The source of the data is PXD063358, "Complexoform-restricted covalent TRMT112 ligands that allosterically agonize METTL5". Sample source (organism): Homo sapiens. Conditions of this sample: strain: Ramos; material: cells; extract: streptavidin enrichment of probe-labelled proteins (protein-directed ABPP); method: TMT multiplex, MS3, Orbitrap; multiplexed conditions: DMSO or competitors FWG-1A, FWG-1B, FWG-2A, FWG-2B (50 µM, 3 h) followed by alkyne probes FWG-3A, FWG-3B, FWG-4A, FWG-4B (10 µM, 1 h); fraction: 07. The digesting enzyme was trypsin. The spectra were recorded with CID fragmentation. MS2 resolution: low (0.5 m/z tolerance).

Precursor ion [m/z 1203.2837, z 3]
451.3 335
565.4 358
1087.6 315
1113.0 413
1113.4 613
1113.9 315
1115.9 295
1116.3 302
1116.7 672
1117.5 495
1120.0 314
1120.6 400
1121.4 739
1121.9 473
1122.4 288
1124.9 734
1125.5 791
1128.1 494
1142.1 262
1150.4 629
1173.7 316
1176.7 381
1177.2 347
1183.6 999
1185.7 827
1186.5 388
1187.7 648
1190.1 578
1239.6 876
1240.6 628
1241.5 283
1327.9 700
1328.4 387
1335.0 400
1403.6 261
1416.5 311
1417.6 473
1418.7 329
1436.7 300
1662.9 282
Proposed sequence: (tmtpro)-EDLQTN(deam)SFPVLLTQGLESNDFEM(ox)LNK(tmtpro) (prob. 0.25); else (tmtpro)-EDLQ(deam)TNSFPVLLTQGLESNDFEM(ox)LNK(tmtpro) (prob. 0.15); else (tmtpro)-EDLQTNSFPVLLTQGLESNDFEM(ox)LNK(tmtpro) isolated at M+1 (prob. 0.05)
Measured neutral mass: 3606.829 Da
Identified fragments (best match):
- 451.3: y1
- 565.4: y2
- 1187.7: b19-H2O^2+
- 1327.9: b21^2+
- 1417.6: y9
- 1418.7: y9 iso1
- 1436.7: b10
- 1662.9: b12